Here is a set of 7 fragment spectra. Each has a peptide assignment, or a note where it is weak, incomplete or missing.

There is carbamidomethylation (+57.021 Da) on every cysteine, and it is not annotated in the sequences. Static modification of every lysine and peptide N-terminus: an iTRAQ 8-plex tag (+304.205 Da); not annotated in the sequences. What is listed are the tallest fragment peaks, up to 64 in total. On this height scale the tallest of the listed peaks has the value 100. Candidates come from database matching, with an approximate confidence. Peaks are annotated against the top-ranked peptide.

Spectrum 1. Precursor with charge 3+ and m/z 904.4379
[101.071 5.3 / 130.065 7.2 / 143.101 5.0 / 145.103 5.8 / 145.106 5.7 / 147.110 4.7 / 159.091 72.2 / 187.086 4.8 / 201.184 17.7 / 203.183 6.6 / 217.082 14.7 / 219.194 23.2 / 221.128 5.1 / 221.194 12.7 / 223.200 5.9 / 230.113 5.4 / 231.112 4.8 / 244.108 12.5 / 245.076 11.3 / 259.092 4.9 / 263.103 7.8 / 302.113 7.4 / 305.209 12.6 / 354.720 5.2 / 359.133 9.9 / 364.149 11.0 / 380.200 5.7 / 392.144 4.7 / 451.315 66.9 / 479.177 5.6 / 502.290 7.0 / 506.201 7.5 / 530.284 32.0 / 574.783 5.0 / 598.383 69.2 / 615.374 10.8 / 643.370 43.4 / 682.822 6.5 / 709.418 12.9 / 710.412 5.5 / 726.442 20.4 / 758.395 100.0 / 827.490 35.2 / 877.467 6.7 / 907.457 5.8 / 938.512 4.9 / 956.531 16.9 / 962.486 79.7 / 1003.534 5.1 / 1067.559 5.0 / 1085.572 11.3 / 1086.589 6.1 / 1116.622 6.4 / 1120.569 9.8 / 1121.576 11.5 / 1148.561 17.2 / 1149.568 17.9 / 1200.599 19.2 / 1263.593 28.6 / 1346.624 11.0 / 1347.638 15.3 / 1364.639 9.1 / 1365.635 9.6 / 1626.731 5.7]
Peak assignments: [(451.32, "y1 +K"), (598.38, "y2 +F"), (726.44, "y3 +Q"), (827.49, "y4 +T"), (956.53, "y5 +E"), (1085.57, "y6 +E"), (1200.60, "y7 +D"), (530.28, "b3 +N(-17.03)GA"), (643.37, "b4 +I"), (758.40, "b5 +D"), (962.49, "b7 +FG"), (1148.56, "b8 +W"), (1263.59, "b9 +D"), (1364.64, "b10 +T"), (1626.73, "b12 +FD"), (709.42, "y3-NH3"), (938.51, "y5-H2O"), (1067.56, "y6-H2O"), (1346.62, "b10-H2O"), (502.29, "a3"), (615.37, "a4"), (1120.57, "a8"), (217.08, "internal-DT"), (230.11, "internal-TQ"), (244.11, "internal-GW"), (245.08, "internal-DE"), (259.09, "internal-EE"), (263.10, "internal-DF"), (302.11, "internal-WD"), (359.13, "internal-GWD"), (364.15, "internal-DTF"), (392.14, "internal-FDE"), (479.18, "internal-DTFD"), (506.20, "internal-DFGW"), (101.07, "imm. Q"), (159.09, "imm. W"), (305.21, "whole tag"), (1121.58, "a8 M+1"), (1149.57, "b8 M+1"), (1347.64, "b10-H2O M+1"), (1365.64, "b10 M+1")]
Peptide matches:
  N(-17.03)GAIDFGWDTFDEETQFK [0.70]

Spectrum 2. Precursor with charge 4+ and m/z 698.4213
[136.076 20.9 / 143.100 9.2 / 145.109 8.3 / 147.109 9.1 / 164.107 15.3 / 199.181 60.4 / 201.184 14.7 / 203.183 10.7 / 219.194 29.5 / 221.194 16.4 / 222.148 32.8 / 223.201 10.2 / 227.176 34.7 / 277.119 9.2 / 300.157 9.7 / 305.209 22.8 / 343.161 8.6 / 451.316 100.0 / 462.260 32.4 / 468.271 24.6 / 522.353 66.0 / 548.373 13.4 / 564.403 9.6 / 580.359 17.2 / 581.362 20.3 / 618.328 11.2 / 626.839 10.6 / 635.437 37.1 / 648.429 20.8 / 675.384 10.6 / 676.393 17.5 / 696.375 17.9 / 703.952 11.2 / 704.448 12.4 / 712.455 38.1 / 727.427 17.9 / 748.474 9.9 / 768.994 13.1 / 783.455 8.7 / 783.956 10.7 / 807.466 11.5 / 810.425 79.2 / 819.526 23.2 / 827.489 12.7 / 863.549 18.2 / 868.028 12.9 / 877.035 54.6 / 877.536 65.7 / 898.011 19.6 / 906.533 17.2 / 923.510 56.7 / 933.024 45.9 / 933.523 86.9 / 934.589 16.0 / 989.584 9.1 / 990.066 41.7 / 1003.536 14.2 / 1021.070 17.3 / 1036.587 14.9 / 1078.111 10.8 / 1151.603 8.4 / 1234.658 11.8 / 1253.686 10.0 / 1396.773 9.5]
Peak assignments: [(451.32, "y1 +K"), (522.35, "y2 +A"), (635.44, "y3 +L"), (863.55, "y5 +DL"), (648.43, "y6(2+) +K"), (712.46, "y7(2+) +Q"), (768.99, "y8(2+) +I"), (819.53, "y9(2+) +T"), (877.04, "y10(2+) +D"), (468.27, "b1 +Y"), (581.36, "b2 +I"), (696.38, "b3 +D"), (810.43, "b4 +N"), (923.51, "b5 +L"), (1036.59, "b6 +L"), (1151.60, "b7 +D"), (1021.07, "b12(2+)"), (703.95, "y7-NH3(2+)"), (868.03, "y10-H2O(2+)"), (1234.66, "b8-H2O"), (199.18, "internal-LL-CO"), (227.18, "internal-LL"), (343.16, "internal-IDN"), (676.39, "internal-QKD"), (136.08, "imm. Y"), (305.21, "whole tag"), (704.45, "y7-NH3(2+) M+1"), (877.54, "y10(2+) M+1")]
Peptide matches:
  YIDNLLDTIQKDLLAK at M+2 [0.99]
Protein match: ATP synthase subunit b', chloroplastic (atpF2, A0T0E8)

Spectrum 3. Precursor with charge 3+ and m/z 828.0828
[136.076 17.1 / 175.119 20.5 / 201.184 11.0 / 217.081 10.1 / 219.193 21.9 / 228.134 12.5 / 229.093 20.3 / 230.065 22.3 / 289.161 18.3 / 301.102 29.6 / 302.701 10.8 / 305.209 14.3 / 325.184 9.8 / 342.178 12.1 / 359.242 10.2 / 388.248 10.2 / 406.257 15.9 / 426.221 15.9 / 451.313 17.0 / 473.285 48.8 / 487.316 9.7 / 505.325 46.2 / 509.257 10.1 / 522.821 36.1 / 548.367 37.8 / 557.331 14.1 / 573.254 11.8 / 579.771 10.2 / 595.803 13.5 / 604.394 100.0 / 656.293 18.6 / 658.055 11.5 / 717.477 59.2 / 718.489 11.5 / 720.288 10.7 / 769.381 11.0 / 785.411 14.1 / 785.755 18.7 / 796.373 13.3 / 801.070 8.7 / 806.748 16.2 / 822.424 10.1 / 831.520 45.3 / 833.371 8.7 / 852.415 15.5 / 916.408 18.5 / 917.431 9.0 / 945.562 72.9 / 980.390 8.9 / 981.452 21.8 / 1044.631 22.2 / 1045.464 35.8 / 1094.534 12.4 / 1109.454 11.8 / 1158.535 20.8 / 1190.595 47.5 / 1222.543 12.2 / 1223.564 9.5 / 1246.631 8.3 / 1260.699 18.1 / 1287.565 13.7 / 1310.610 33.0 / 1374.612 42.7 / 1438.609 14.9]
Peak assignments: [(175.12, "y1 +R"), (289.16, "y2 +N"), (426.22, "y3 +H"), (720.29, "y5 +MM(+31.99)"), (833.37, "y6 +L"), (1109.45, "y8 +EM(+15.99)"), (1222.54, "y9 +L"), (1438.61, "y11 +SE"), (406.26, "b1 +T"), (505.33, "b2 +V"), (604.39, "b3 +V"), (717.48, "b4 +I"), (831.52, "b5 +N"), (945.56, "b6 +N"), (1044.63, "b7 +V"), (1260.70, "b9 +SE"), (916.41, "y7-CH4SO"), (1158.54, "y9-CH4SO"), (1374.61, "y11-CH4SO"), (487.32, "b2-H2O"), (806.75, "precursor-CH4SO(3+)"), (342.18, "internal-INN"), (305.21, "whole tag")]
Peptide matches:
  TVVINNVSELEM(+15.99)LMM(+31.99)HNR [0.50]
  TVVINNVSELEM(+15.99)LM(+31.99)MHNR [0.35]
The fragments leave the site open.
Protein match: 60S ribosomal protein L32 (PTTT1_LOCUS40310, A0A8J9X6K8)

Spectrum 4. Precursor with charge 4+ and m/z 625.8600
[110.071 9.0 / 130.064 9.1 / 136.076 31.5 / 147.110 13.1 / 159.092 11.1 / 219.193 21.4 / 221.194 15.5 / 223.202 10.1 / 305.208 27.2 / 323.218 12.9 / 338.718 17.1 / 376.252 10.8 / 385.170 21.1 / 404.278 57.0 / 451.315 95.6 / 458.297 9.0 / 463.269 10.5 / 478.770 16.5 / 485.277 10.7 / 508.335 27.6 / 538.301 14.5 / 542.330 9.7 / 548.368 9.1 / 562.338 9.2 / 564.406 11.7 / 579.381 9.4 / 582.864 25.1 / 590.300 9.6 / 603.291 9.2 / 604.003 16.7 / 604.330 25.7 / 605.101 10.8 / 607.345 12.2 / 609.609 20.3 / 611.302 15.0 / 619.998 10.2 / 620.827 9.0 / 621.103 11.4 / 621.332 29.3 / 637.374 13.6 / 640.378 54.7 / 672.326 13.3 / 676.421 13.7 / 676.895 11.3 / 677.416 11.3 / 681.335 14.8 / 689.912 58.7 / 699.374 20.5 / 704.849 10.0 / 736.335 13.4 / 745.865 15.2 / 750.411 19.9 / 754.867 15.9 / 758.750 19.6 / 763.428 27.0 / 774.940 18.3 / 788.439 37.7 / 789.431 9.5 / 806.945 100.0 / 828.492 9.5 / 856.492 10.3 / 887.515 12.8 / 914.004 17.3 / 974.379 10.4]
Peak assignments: [(451.32, "y1 +K"), (582.86, "y7(2+)"), (640.38, "y8(2+) +D"), (689.91, "y9(2+) +V"), (763.43, "y10(2+) +M(+15.99)"), (806.95, "y11(2+) +S"), (538.30, "y11(3+)"), (856.49, "y12(2+) +V"), (914.00, "y13(2+) +D"), (699.37, "y16(3+) +PTA"), (404.28, "b1 +V"), (788.44, "b5"), (887.52, "b6 +V"), (621.10, "precursor-H2O(4+)"), (385.17, "internal-PTAD")]
Peptide matches:
  VPTADVSM(+15.99)VDLTIRTEK at M+1 [0.99]
Protein match: Glyceraldehyde-3-phosphate dehydrogenase (GapC2, Q9M7R3)

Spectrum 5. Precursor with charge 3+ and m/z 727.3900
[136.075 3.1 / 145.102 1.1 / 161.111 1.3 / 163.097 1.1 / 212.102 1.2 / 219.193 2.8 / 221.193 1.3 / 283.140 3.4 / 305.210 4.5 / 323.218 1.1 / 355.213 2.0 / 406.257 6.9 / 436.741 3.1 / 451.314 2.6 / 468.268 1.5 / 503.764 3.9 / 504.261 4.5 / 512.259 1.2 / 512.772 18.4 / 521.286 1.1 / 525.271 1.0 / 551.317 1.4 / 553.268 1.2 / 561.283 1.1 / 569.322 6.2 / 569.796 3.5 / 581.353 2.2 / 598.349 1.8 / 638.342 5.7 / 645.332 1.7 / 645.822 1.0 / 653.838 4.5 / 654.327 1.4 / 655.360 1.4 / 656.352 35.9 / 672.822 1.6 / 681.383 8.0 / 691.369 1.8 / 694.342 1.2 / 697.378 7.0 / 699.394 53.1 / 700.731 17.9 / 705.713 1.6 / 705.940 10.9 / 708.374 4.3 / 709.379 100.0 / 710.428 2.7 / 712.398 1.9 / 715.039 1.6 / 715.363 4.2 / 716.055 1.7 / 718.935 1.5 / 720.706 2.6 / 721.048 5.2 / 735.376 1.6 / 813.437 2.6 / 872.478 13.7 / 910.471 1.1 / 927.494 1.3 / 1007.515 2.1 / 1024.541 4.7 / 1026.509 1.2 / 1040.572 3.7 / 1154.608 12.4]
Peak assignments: [(451.31, "y1 +K"), (598.35, "y2 +M(+15.99)"), (712.40, "y3 +N"), (813.44, "y4 +T"), (927.49, "y5 +N"), (1024.54, "y6 +P"), (512.77, "y6(2+)"), (569.80, "y7(2+) +N"), (653.84, "y9(2+) +PA"), (735.38, "y10(2+) +Y"), (468.27, "b1 +Y"), (581.35, "b2 +I"), (872.48, "b4 +QY"), (1040.57, "b6 +PA"), (1154.61, "b7 +N"), (910.47, "y5-NH3"), (1007.52, "y6-NH3"), (503.76, "y6-H2O(2+)"), (504.26, "y6-NH3(2+)"), (561.28, "y7-NH3(2+)"), (645.33, "y9-NH3(2+)"), (720.71, "precursor-H2O(3+)"), (721.05, "precursor-NH3(3+)"), (283.14, "internal-PAN"), (136.08, "imm. Y"), (305.21, "whole tag")]
Peptide matches:
  YIQYPANPNTNM(+15.99)K at M+2 [0.99]
Protein match: Uncharacterized protein (PTTT1_LOCUS49632, A0A8J9TF51)

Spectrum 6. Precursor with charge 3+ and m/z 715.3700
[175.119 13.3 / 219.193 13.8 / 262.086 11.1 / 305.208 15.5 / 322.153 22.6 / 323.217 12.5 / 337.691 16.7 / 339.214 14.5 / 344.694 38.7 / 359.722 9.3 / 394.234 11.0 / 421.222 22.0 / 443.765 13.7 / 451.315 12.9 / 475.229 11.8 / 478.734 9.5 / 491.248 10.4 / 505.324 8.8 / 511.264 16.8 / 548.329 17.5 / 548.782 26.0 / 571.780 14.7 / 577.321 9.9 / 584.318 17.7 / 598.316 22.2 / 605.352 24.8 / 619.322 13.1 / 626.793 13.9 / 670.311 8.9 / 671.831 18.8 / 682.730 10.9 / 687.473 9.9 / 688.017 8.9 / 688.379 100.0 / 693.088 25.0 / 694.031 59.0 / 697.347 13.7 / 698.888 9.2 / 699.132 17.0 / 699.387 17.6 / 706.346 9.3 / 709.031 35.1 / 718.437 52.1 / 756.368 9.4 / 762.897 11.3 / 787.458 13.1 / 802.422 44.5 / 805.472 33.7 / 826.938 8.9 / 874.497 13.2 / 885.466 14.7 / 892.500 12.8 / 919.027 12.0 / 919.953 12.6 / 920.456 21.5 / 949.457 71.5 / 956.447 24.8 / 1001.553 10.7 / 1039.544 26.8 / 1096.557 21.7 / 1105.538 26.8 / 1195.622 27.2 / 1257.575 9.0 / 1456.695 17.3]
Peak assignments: [(175.12, "y1 +R"), (322.15, "y2 +M(+15.99)"), (421.22, "y3 +V"), (688.38, "y6 +PGL"), (344.69, "y6(2+)"), (802.42, "y7 +N"), (626.79, "y11(2+)"), (670.31, "y12(2+) +S"), (548.33, "b3 +SGV"), (605.35, "b4 +G"), (718.44, "b5 +I"), (805.47, "b6 +S"), (892.50, "b7 +S"), (1456.70, "b12"), (787.46, "b6-H2O"), (874.50, "b7-H2O"), (694.03, "precursor-CH4SO(3+)")]
Peptide matches:
  SGVGISSM(+31.99)GVMNPGLVM(+15.99)R [0.55]
  SGVGISSMGVM(+31.99)NPGLVM(+15.99)R [0.35]
The fragments leave the site open.
Protein match: V-type proton ATPase proteolipid subunit (PTTT1_LOCUS17940, A0A8J9SU57)

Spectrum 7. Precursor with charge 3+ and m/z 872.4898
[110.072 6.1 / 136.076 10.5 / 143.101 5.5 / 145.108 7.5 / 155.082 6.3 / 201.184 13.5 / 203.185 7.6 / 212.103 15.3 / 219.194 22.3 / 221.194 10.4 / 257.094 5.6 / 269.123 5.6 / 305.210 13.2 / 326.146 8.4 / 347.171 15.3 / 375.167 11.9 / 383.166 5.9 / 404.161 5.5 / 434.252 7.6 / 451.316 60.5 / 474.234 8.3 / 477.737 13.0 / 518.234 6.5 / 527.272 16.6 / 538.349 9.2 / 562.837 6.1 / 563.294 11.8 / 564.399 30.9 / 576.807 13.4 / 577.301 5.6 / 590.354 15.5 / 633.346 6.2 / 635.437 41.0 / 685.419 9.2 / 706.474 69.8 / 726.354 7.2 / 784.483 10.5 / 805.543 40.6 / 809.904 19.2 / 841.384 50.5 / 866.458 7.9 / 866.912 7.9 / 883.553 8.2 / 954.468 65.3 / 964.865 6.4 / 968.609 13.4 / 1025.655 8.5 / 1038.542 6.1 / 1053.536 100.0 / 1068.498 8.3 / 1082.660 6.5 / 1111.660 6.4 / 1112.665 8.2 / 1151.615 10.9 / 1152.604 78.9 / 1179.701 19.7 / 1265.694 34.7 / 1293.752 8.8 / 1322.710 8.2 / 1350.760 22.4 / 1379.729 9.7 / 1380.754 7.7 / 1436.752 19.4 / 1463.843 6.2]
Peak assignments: [(451.32, "y1 +K"), (538.35, "y2 +S"), (685.42, "y3 +F"), (784.48, "y4 +V"), (883.55, "y5 +V"), (1111.66, "y7 +DI"), (1038.54, "b6"), (1151.62, "b7 +I"), (809.90, "b11(2+)"), (866.46, "b12(2+) +I"), (110.07, "imm. H"), (305.21, "whole tag"), (1112.67, "y7 M+1")]
Peptide matches:
  TFIQDEIQSHDIVVFSK at M+1 [0.90]
Protein match: Uncharacterized protein (PTTT1_LOCUS17267, A0A8J9X2Z9)

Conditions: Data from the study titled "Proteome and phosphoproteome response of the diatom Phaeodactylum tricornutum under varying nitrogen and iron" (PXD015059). Sampled organism(s): Phaeodactylum tricornutum. Digestion: trypsin. MS instrument: LTQ Orbitrap Velos.